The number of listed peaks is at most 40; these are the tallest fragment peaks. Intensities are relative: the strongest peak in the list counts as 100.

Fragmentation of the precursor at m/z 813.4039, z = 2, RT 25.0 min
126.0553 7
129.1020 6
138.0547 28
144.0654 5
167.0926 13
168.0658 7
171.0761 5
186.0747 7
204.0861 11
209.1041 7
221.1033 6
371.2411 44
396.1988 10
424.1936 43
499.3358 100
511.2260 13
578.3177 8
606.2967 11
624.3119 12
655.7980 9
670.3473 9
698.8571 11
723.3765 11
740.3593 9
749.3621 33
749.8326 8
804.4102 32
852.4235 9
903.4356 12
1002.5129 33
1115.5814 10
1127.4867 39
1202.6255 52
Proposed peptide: (+57.02)-ASAHSIVEC(+57.02)DPVRK
Assignment confidence: 0.20
Not ruled out: ASAH(+57.02)SIVEC(+57.02)DPVRK (0.20)
The peaks do not settle the modification site.
Neutral mass: 1624.793 Da
Peak identities (first sequence):
y1-H2O+: 129.1020
internal AH: 209.1041
a4+: 396.1988
b4+: 424.1936
y4+: 499.3358
b5+: 511.2260
b6-H2O+: 606.2967
b6+: 624.3119
y11++: 670.3473
b7+: 723.3765
b13++: 740.3593
parent-H2O++: 804.4102
b8+: 852.4235
y7+: 903.4356
y8+: 1002.5129
y9+: 1115.5814
b10+: 1127.4867
y10+: 1202.6255

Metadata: The origin of the sample is Homo sapiens. Experimental condition: strain: HepG2; material: cells; genotype: overexpression of Flag/SBP-tagged PHF2; extract: anti-Flag affinity pull-down; treatment: bait: Flag/SBP-PHF2. The protease used was trypsin. Fragmentation: HCD; instrument: Q Exactive.